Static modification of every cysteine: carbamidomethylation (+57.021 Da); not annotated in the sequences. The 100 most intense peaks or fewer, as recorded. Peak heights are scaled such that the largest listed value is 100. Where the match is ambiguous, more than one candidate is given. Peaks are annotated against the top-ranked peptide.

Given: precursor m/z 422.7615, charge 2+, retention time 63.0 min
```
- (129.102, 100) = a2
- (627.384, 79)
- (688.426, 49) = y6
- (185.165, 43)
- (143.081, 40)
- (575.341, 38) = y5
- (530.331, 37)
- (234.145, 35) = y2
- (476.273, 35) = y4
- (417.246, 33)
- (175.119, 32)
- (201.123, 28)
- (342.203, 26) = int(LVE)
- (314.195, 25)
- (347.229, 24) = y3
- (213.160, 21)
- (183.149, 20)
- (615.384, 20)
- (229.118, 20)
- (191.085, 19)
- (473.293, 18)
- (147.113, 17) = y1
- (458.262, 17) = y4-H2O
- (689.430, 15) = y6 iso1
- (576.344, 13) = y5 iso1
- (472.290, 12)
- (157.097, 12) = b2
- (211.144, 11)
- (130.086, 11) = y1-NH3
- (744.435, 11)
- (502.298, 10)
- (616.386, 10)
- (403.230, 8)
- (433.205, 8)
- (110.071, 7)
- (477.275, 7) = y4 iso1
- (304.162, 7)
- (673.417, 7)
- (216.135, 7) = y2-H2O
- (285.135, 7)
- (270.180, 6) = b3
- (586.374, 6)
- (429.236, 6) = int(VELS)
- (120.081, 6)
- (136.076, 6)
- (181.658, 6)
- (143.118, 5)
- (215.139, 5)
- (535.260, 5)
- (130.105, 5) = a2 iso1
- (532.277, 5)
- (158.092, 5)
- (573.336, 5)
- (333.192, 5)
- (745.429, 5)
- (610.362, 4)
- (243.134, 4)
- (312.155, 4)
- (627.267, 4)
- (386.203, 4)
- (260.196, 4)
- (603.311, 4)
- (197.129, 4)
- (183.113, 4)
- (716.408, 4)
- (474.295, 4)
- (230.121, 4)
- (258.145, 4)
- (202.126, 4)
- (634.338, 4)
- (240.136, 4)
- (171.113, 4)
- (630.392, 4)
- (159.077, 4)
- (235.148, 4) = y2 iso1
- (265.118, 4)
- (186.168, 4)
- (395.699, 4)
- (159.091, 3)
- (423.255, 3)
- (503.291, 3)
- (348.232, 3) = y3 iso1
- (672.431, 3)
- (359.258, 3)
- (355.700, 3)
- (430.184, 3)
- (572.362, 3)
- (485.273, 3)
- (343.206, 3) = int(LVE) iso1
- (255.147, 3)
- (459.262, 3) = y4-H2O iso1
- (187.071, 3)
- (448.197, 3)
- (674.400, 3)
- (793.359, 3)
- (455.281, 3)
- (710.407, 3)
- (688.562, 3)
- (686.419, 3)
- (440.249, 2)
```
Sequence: GVLVELSK
How sure: near certain, 99%
Modifications: none
Formula: C38H69N9O12
Mass error: +2.2 ppm
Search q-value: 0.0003
Stretches of unproven order: G1-V2
Apparently also in the isolation window: HFYSQAVEER [z=3] - y1 175.119, b2 285.135, y2 304.162, y3 433.205, b3 448.197, y4 532.277, y5 603.311

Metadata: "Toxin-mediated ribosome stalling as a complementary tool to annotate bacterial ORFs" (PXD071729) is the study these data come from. The specimen is from Mycobacterium tuberculosis H37Rv. For digestion, trypsin was used. For these measurements the instrument was Orbitrap Eclipse.